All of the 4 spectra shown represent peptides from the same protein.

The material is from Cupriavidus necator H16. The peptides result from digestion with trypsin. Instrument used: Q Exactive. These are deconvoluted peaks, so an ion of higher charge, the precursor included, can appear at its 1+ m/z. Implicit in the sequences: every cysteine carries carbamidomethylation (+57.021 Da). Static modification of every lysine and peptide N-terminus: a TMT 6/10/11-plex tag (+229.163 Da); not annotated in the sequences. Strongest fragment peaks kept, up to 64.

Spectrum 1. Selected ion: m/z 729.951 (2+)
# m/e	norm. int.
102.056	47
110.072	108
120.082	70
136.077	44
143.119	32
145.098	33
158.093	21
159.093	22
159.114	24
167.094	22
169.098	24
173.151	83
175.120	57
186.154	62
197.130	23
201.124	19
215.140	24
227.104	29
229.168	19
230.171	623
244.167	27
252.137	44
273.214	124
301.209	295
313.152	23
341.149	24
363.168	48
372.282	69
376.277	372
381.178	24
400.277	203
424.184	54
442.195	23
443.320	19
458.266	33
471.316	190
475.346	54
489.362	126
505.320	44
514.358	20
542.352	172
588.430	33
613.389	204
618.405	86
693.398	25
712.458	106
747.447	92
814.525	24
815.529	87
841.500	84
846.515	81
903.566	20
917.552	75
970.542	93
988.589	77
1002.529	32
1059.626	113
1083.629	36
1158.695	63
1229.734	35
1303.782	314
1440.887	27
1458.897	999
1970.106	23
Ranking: {"AVAAAVEELK": "99%"}
Peak annotations:
1458.897  parent
230.171  intact tag
376.277  y1
301.209  b1
613.389  b5
400.277  b2
471.316  b3
542.352  b4
489.362  y2
273.214  a1
1059.626  y8
712.458  b6
970.542  b8
747.447  y4
618.405  y3
841.500  b7
846.515  y5
988.589  y7
917.552  y6
372.282  a2
1158.695  y9
102.056  imm(E)
1083.629  b9
514.358  a4
443.320  a3

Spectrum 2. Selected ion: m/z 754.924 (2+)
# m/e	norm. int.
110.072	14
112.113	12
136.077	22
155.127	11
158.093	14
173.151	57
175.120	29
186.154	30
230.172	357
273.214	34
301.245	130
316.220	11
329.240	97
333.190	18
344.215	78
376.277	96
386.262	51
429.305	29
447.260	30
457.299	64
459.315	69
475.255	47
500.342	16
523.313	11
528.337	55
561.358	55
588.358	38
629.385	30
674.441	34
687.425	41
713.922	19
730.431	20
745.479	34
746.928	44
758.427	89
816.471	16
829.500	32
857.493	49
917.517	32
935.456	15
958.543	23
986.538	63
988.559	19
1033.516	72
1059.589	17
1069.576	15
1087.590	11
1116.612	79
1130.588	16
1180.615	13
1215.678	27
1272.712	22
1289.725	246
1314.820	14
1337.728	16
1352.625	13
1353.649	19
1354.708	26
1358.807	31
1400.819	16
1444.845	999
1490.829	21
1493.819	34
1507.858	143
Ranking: {"VGAATEVEM(ox)K": "99%"}
Peak annotations:
230.172  intact tag
301.245  a1
329.240  b1
376.277  y1
758.427  b6
1116.612  y9-CH4SO
459.315  y2-CH4SO
457.299  b3
986.538  b8
528.337  b4
386.262  b2
857.493  b7
687.425  y4-CH4SO
588.358  y3-CH4SO
829.500  a7
917.517  y6-CH4SO
629.385  b5
429.305  a3
958.543  a8
730.431  a6
988.559  y7-CH4SO
1059.589  y8-CH4SO
500.342  a4
816.471  y5-CH4SO
1069.576  b9-CH4SO
1180.615  y9
523.313  y2

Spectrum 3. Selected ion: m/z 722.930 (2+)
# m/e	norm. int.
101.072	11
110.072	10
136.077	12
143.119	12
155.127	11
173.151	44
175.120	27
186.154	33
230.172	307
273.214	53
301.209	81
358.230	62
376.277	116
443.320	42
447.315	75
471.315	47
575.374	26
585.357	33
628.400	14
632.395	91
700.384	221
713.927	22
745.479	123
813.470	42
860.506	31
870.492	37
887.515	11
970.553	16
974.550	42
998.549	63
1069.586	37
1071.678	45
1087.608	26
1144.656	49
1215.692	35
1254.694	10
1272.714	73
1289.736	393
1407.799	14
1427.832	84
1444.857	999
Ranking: {"AGLNDLGQAK": "99%"}
Peak annotations:
1444.857  parent
230.172  intact tag
700.384  b5
745.479  y5
376.277  y1
632.395  y4
301.209  b1
447.315  y2
998.549  b8
358.230  b2
273.214  a1
1144.656  y9
471.315  b3
813.470  b6
974.550  y7
443.320  a3
870.492  b7
1069.586  b9
585.357  b4
860.506  y6
575.374  y3
713.927  parent-H2O^2
970.553  a8
101.072  imm(Q)

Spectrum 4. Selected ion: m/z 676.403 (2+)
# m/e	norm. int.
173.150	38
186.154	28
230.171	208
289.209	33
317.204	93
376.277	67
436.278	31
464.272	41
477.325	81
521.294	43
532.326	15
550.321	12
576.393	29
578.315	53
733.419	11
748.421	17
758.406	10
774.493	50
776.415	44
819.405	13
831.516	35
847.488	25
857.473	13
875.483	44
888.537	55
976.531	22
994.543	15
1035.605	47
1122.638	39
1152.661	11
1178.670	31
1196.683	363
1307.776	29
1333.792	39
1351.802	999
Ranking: {"SFGGPTVTK": "99%"}
Peak annotations:
1351.802  parent
230.171  intact tag
317.204  b1
477.325  y2
376.277  y1
888.537  y7
578.315  b4
774.493  y5
1035.605  y8
875.483  b7
776.415  b6
521.294  b3
464.272  b2
831.516  y6
289.209  a1
436.278  a2
576.393  y3
847.488  a7
976.531  b8
748.421  a6
857.473  b7-H2O
550.321  a4
758.406  b6-H2O

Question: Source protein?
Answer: Chaperonin GroEL (groEL, Q0KDR7).

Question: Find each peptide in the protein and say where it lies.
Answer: SFGGPTVTK (43-51), AVAAAVEELK (123-132), AGLNDLGQAK (312-321), VGAATEVEMK (381-390).

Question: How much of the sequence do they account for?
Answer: Covered: 39 of 547 residues = 7%.